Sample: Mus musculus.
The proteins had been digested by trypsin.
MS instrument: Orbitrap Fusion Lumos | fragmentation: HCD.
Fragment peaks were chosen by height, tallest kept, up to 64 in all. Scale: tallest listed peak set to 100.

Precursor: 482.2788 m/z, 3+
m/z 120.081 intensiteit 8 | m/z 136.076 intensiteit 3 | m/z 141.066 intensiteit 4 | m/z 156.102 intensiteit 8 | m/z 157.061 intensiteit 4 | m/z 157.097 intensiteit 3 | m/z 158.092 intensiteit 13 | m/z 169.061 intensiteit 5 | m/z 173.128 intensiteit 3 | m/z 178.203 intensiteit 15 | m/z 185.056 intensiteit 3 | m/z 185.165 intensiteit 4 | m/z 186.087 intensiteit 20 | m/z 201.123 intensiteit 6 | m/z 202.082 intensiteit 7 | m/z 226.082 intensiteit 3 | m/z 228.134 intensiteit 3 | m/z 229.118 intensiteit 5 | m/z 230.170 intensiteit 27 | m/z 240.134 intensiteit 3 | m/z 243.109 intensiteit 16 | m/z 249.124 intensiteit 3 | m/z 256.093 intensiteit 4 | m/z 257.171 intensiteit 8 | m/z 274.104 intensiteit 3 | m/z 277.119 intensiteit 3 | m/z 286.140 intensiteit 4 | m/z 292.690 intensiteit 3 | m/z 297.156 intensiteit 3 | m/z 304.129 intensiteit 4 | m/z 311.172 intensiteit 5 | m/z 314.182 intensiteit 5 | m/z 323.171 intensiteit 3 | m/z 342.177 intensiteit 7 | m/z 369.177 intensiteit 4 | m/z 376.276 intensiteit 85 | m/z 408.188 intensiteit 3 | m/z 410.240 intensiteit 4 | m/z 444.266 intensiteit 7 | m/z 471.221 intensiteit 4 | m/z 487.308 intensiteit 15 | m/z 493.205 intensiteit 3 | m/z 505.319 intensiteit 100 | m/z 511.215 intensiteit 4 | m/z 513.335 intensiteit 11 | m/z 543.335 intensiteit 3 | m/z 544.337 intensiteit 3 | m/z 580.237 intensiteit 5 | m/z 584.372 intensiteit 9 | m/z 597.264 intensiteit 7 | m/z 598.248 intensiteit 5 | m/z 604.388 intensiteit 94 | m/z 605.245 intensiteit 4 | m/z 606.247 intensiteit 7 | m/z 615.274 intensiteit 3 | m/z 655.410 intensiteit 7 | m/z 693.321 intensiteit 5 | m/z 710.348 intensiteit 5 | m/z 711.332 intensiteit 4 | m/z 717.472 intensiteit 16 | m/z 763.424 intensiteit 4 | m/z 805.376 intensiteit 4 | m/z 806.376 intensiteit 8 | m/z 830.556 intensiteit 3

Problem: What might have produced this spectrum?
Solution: NAGVEGSLIVEK[TMT6plex]
Estimated confidence: 99%

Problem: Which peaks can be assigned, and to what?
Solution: y1 +K[TMT6plex] = 376.276; y2 +E = 505.319; y3 +V = 604.388; y4 +I = 717.472; y5 +L = 830.556; y11(3+) = 444.266; b2 +NA = 186.087; b3 +G = 243.109; b4 +V = 342.177; b5 +E = 471.221; b7 +GS = 615.274; y2-18 = 487.308; b2-17 = 169.061; b3-17 = 226.082; b6-17 = 511.215; b7-18 = 597.264; b7-17 = 598.248; b8-18 = 710.348; b8-17 = 711.332; a2 = 158.092; a4 = 314.182; int(GV) = 157.097; int(SL-28) = 173.128; int(SL) = 201.123; int(AGV) = 228.134; int(VE) = 229.118; int(EGS-18) = 256.093; int(EGS) = 274.104; int(GVE) = 286.140; tag ion = 230.170